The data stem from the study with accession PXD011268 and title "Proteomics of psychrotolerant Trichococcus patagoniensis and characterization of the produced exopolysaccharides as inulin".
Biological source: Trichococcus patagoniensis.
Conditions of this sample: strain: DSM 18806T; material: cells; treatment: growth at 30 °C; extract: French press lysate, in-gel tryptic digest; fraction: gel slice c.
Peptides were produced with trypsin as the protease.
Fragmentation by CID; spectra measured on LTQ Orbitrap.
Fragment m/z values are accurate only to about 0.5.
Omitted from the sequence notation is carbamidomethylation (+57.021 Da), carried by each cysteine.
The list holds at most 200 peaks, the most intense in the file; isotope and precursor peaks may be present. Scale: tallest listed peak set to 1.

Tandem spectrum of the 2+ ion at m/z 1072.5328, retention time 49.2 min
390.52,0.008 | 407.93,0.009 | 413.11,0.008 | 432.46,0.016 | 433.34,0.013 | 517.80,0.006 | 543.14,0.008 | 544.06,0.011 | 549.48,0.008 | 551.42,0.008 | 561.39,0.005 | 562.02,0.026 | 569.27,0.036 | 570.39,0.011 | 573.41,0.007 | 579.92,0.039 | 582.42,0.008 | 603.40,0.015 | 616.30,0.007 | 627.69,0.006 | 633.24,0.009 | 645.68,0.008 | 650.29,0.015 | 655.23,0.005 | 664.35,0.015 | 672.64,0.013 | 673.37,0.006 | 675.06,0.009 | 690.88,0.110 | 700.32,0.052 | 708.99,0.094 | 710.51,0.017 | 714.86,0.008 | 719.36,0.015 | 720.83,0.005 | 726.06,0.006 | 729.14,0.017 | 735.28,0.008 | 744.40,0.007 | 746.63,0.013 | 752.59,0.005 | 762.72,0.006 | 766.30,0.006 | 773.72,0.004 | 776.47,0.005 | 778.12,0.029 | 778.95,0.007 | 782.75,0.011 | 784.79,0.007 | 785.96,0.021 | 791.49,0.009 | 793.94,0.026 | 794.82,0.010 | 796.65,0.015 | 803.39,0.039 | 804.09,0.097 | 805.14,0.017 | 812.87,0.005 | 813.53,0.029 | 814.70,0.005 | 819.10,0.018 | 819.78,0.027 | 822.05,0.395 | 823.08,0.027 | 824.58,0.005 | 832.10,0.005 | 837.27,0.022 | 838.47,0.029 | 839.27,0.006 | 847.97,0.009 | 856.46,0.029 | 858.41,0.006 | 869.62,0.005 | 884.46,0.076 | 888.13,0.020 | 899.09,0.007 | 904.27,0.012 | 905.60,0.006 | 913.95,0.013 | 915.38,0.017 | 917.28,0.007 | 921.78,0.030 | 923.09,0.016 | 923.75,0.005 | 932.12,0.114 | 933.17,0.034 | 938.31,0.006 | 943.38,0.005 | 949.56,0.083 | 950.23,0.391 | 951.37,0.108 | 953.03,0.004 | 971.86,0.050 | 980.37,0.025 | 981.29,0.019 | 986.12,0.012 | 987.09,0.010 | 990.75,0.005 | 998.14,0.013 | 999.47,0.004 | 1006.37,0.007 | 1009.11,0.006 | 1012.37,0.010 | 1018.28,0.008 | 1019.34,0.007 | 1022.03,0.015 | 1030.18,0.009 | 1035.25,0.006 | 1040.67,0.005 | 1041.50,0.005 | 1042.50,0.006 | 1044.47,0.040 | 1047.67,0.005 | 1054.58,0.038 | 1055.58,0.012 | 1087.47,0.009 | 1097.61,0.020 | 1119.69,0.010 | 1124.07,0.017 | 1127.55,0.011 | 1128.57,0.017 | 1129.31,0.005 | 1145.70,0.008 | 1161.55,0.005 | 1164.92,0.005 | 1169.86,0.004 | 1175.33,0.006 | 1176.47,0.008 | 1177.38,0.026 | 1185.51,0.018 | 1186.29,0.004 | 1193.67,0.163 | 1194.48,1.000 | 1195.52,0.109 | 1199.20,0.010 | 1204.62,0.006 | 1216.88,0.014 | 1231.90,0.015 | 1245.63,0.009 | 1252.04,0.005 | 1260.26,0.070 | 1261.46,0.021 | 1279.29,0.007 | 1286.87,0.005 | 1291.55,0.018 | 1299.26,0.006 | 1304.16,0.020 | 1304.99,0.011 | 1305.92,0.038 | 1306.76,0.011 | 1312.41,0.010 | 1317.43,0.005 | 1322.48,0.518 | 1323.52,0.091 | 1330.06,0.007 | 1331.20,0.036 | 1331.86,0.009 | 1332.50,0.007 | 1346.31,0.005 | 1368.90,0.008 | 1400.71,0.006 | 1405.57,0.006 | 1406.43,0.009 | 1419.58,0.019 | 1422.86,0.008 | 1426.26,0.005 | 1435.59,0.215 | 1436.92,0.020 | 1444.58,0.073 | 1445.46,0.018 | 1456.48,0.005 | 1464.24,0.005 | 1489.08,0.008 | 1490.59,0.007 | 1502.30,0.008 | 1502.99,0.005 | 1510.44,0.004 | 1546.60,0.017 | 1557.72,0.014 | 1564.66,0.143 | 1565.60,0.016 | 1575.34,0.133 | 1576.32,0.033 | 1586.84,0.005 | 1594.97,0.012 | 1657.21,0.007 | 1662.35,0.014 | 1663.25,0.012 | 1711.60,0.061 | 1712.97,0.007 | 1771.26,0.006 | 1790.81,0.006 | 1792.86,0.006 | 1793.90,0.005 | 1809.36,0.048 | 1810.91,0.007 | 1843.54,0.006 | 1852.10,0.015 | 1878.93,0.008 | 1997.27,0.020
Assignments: y5 at 569.27, y6 +M at 700.32, y8 +AL at 884.46, y11 +PNV at 1194.48, y12 +Q at 1322.48, y13 +I at 1435.59, y14 +E at 1564.66, y15 +F at 1711.60, y15^2+ at 856.46, y16^2+ +M at 921.78, b5 at 579.92, b6 +E at 708.99, b7 +I at 822.05, b8 +Q at 950.23, b11 +PNV at 1260.26, b13 +AL at 1444.58, b14 +M at 1575.34, y11-NH3 at 1177.38, b5-H2O at 562.02, b6-H2O at 690.88, b7-H2O at 804.09, b8-H2O at 932.12, y5 isotope at 570.39, b7-H2O isotope at 805.14, b7 isotope at 823.08, b8 isotope at 951.37, y11 isotope at 1195.52, b11 isotope at 1261.46, y12 isotope at 1323.52, b13 isotope at 1445.46, y14 isotope at 1565.60, b14 isotope at 1576.32
Peptide call: TAEMFEIQPNVALMSFSTK, 0.98
Calculated monoisotopic mass: 2143.0330 Da
Matched intensity: 66%
Bonds covered: 9 of 18
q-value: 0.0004
Protein: Phosphate acetyltransferase (C8U37_12332, A0A2T5IBR3)
Species: Trichococcus patagoniensis